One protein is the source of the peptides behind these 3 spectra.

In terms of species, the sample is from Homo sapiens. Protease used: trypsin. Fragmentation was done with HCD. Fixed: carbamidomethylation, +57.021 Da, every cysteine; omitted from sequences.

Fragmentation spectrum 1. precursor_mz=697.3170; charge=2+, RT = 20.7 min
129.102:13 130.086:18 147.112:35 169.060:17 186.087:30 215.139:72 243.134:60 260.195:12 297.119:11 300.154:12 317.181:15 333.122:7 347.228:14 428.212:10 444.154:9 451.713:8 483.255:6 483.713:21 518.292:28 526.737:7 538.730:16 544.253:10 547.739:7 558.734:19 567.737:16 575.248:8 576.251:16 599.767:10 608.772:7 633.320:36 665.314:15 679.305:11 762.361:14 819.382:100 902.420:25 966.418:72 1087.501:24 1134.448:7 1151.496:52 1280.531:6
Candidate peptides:
- LEGQM[+15.9949]GEDGNSIK: firm, 99%
Interpreted peaks: y1-H2O (129.102), y1-NH3 (130.086), y1 (147.112), internal GQ (186.087), a2 (215.139), b2 (243.134), y2 (260.195), b3 (300.154), internal GQM[+15.9949] (333.122), y3 (347.228), b4 (428.212), y9-CH4SO++ (451.713), y9++ (483.713), y5 (518.292), y11-CH4SO++ (544.253), y10++ (547.739), y11-NH3++ (567.737), b5 (575.248), y11++ (576.251), y6 (633.320), precursor-CH4SO++ (665.314), y7 (762.361), y8 (819.382), y9-CH4SO (902.420), y9 (966.418), y11-CH4SO (1087.501), y11 (1151.496), y12 (1280.531)

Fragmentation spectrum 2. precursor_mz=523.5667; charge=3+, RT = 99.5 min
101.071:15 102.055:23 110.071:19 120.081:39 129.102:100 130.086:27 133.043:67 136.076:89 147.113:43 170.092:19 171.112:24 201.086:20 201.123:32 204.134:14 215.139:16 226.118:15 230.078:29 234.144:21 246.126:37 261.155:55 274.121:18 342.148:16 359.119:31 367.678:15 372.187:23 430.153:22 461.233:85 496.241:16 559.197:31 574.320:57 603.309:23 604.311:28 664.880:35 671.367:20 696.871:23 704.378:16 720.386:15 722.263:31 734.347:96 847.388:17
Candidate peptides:
- NDEAEYICIAENK: firm, 99%
Interpreted peaks: immonium E (102.055), y1-H2O (129.102), y1-NH3 (130.086), immonium C(cam) (133.043), immonium Y (136.076), y1 (147.113), internal EA (201.086), b2 (230.078), internal IC-CO (246.126), y2 (261.155), internal IC (274.121), b3 (359.119), y6++ (367.678), y3-H2O (372.187), b4 (430.153), y4 (461.233), b5 (559.197), y5 (574.320), b6 (722.263), y6 (734.347)

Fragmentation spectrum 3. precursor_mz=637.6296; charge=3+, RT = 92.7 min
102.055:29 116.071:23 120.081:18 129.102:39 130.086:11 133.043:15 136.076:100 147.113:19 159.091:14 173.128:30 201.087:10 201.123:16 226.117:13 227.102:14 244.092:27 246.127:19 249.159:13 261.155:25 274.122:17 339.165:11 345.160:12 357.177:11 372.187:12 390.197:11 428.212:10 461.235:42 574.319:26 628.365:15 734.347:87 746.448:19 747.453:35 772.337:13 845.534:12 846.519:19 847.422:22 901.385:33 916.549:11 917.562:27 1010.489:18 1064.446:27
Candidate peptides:
- VDKNDEAEYICIAENK: firm, 99%
Interpreted peaks: immonium E (102.055), y1-H2O (129.102), y1-NH3 (130.086), immonium C(cam) (133.043), immonium Y (136.076), y1 (147.113), internal EA (201.087), internal EN (244.092), internal IC-CO (246.127), y2 (261.155), internal IC (274.122), internal CIA (345.160), y3-H2O (372.187), y3 (390.197), internal IAEN (428.212), y4 (461.235), y5 (574.319), y6 (734.347), b7 (772.337), y7 (847.422), b8 (901.385), y8 (1010.489), b9 (1064.446)

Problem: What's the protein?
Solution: Neural cell adhesion molecule 1 (NCAM1, P13591).

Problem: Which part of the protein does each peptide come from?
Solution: VDKNDEAEYICIAENK (277-292), NDEAEYICIAENK (280-292), LEGQMGEDGNSIK (617-629).

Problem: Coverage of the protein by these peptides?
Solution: 3% (29 of 858 residues).